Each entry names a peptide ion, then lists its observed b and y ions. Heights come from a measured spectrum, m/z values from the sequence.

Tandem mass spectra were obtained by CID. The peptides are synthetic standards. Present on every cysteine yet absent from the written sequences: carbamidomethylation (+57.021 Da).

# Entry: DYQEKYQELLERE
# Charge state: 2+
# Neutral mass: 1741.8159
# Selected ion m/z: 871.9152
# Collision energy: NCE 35
ProductMz | Relative | Ion
---: | ---: | ---:
1464.733 | 0.01 | y11
1439.669 | 0.04 | b11
1336.674 | 0.18 | y10
1310.626 | 0.04 | b10
1207.632 | 0.25 | y9
1197.542 | 0.05 | b9
1084.458 | 0.06 | b8
1079.537 | 0.80 | y8
955.416 | 0.05 | b7
916.473 | 0.36 | y7
827.357 | 0.13 | b6
814.402 | 1.00 | y12²⁺
798.389 | 0.35 | b12²⁺
788.415 | 0.21 | y6
732.870 | 0.09 | y11²⁺
668.841 | 0.07 | y10²⁺
664.294 | 0.02 | b5
659.372 | 0.27 | y5
604.320 | 0.10 | y9²⁺
546.288 | 0.17 | y4
536.199 | 0.11 | b4
433.204 | 0.09 | y3
407.156 | 0.05 | b3
304.162 | 0.08 | y2
279.098 | 0.02 | b2

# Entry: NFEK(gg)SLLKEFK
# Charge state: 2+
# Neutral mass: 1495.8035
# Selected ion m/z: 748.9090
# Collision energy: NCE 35
ProductMz | Relative | Ion
---: | ---: | ---:
1350.705 | 0.34 | b10
1235.699 | 0.29 | y9
1203.637 | 0.61 | b9
1106.657 | 0.49 | y8
1074.594 | 0.14 | b8
946.499 | 0.39 | b7
864.519 | 0.87 | y7
833.415 | 0.20 | b6
777.487 | 0.19 | y6
720.331 | 0.64 | b5
691.888 | 1.00 | y10²⁺
675.856 | 0.19 | b10²⁺
664.403 | 0.61 | y5
633.299 | 0.17 | b4
618.353 | 0.57 | y9²⁺
602.322 | 0.15 | b9²⁺
553.832 | 0.35 | y8²⁺
551.319 | 0.57 | y4
537.801 | 0.05 | b8²⁺
432.763 | 0.03 | y7²⁺
423.224 | 0.30 | y3
417.211 | 0.02 | b6²⁺
391.161 | 0.23 | b3
389.247 | 0.09 | y6²⁺
360.669 | 0.02 | b5²⁺
332.705 | 0.02 | y5²⁺
294.181 | 0.65 | y2
262.119 | 0.14 | b2

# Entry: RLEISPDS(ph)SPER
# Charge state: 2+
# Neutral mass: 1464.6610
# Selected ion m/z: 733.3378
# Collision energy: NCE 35
ProductMz | Relative | Ion
---: | ---: | ---:
1309.567 | 0.03 | y11
1291.557 | 0.03 | b11
1196.483 | 0.01 | y10
1067.441 | 0.06 | y9
1065.461 | 0.02 | b9
954.356 | 0.12 | y8
867.324 | 0.09 | y7
811.431 | 1.00 | b7
770.272 | 0.02 | y6
696.404 | 0.02 | b6
655.245 | 0.31 | y5
646.282 | 0.02 | b11²⁺
599.351 | 0.14 | b5
581.761 | 0.02 | b10²⁺
533.234 | 0.02 | b9²⁺
512.319 | 0.17 | b4
489.718 | 0.02 | b8²⁺
488.246 | 0.08 | y4
401.214 | 0.51 | y3
399.235 | 0.10 | b3
270.192 | 0.03 | b2

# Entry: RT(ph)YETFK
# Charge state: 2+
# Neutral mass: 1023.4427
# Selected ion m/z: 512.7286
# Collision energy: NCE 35
ProductMz | Relative | Ion
---: | ---: | ---:
878.344 | 0.37 | b6
868.349 | 0.05 | y6
731.276 | 0.16 | b5
687.335 | 0.72 | y5
630.228 | 0.67 | b4
524.271 | 0.09 | y4
501.186 | 0.13 | b3
439.676 | 0.08 | b6²⁺
395.229 | 1.00 | y3
366.142 | 0.02 | b5²⁺
344.171 | 0.02 | y5²⁺
338.122 | 0.52 | b2
315.618 | 0.04 | b4²⁺
294.181 | 0.28 | y2
147.113 | 0.05 | y1

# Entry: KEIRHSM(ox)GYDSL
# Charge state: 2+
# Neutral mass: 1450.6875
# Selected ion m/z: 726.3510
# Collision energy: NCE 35
ProductMz | Relative | Ion
---: | ---: | ---:
1323.600 | 0.02 | y11
1194.557 | 0.08 | y10
1118.541 | 0.02 | b9
1081.473 | 0.03 | y9
955.478 | 0.02 | b8
925.372 | 0.07 | y8
898.456 | 0.07 | b7
788.313 | 0.04 | y7
751.421 | 0.05 | b6
701.281 | 0.03 | y6
664.389 | 0.10 | b5
662.304 | 0.12 | y11²⁺
660.804 | 0.19 | b11²⁺
617.288 | 1.00 | b10²⁺
597.782 | 0.03 | y10²⁺
559.774 | 0.16 | b9²⁺
554.246 | 0.03 | y5
527.330 | 0.16 | b4
449.732 | 0.01 | b7²⁺
371.229 | 0.01 | b3
258.145 | 0.01 | b2

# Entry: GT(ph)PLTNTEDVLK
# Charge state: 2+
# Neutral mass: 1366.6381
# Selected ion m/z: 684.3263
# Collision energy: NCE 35
ProductMz | Relative | Ion
---: | ---: | ---:
1221.540 | 0.03 | b11
1129.610 | 0.03 | y10
1108.456 | 0.05 | b10
1032.557 | 0.01 | y9
1009.387 | 0.02 | b9
919.473 | 0.22 | y8
818.425 | 0.11 | y7
704.383 | 0.04 | y6
664.270 | 0.02 | b6
655.816 | 0.13 | y11²⁺
603.335 | 0.03 | y5
565.309 | 1.00 | y10²⁺
550.227 | 0.02 | b5
474.292 | 0.03 | y4
449.180 | 0.03 | b4
359.265 | 0.03 | y3
336.096 | 0.01 | b3
260.197 | 0.02 | y2

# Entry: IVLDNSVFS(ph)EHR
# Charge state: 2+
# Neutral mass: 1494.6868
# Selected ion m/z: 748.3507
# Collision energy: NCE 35
ProductMz | Relative | Ion
---: | ---: | ---:
1321.582 | 0.07 | b11
1283.542 | 0.17 | y10
1184.523 | 0.01 | b10
1170.458 | 0.15 | y9
1055.431 | 0.40 | y8
941.388 | 0.26 | y7
888.483 | 0.10 | b8
854.356 | 0.15 | y6
755.287 | 0.06 | y5
741.414 | 0.02 | b7
691.809 | 0.35 | y11²⁺
661.295 | 0.02 | b11²⁺
642.346 | 1.00 | b6
608.219 | 0.41 | y4
585.732 | 0.22 | y9²⁺
555.314 | 0.15 | b5
471.197 | 0.10 | y7²⁺
441.220 | 0.44 | y3
427.681 | 0.04 | y6²⁺
326.244 | 0.09 | b3
312.178 | 0.24 | y2
213.160 | 0.04 | b2